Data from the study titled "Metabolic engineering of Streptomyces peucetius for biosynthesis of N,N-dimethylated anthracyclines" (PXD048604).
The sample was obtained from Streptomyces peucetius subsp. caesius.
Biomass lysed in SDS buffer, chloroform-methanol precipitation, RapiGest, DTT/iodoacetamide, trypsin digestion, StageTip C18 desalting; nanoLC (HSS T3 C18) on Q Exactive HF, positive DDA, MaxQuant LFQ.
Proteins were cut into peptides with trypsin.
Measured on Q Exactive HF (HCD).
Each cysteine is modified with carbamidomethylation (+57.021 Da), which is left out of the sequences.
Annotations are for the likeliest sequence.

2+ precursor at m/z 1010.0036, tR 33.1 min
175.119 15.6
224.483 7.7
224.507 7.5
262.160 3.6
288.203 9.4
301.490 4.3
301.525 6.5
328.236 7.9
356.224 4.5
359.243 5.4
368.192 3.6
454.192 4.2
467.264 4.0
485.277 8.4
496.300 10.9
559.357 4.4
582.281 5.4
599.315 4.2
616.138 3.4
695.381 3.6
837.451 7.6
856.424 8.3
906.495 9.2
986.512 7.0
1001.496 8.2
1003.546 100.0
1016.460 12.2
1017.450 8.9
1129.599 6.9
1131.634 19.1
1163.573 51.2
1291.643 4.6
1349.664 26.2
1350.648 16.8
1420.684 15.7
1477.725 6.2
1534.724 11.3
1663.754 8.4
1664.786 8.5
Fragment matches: 175.119 y1+ +R, 288.203 y2+ +L, 359.243 y3+ +A, 496.300 y4+ +H, 695.381 y6+ +AQ, 906.495 y8+ +PN, 1003.546 y9+ +P, 1163.573 y10+ +C, 582.281 y10++, 1349.664 y11+ +W, 1420.684 y12+ +A, 1534.724 y13+ +N, 1663.754 y14+ +E, 356.224 b4+, 485.277 b5+ +E, 599.315 b6+ +N, 856.424 b8+ +AW, 1016.460 b9+ +C, 986.512 y9-NH3+, 467.264 b5-H2O+, 328.236 a4+, 1001.496 precursor-NH3++
Matches:
1. KAGVENAWCPPNAQHALR, probability 99%
Modifications: only the fixed ones | Chemical formula: C87H135N29O25S | Precursor mass error: +1.1 ppm | Intensity explained: 73% | Backbone bonds with an ion: 12 of 17 | Taxon: Streptomyces peucetius | Stretches of unproven order: K1-V4, P11-N12, A13-Q14